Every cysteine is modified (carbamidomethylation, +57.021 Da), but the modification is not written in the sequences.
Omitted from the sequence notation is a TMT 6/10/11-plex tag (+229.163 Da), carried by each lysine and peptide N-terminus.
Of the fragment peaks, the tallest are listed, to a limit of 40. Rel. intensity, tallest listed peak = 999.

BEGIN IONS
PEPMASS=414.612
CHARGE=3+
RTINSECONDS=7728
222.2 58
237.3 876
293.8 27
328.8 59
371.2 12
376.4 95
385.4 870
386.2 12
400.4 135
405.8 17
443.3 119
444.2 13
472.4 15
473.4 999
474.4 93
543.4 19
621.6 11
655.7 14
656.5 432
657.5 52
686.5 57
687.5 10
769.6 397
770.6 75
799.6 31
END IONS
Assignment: ALELLPK
Conf.: likely
Ions assigned: 237.3: y2++; 293.8: y3++; 328.8: b4++; 376.4: y1; 385.4: b5++; 473.4: y2; 474.4: y2 isotope; 543.4: b3; 656.5: b4; 657.5: b4 isotope; 769.6: b5; 770.6: b5 isotope

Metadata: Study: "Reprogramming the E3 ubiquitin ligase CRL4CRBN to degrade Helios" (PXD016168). The origin of the sample is Homo sapiens. Experimental condition: run type: fraction series; strain: Jurkat; material: cells; health: T-cell acute lymphoblastic leukemia cell line; time: 4 hours; tmt channels: vehicle (DMSO) x3, ALV1 1 µM, ALV2 1 µM; fraction: 18. Enzyme: trypsin. Spectra from Orbitrap Fusion Lumos, fragmentation method CID. The fragment scans are low resolution (about ±0.5 m/z).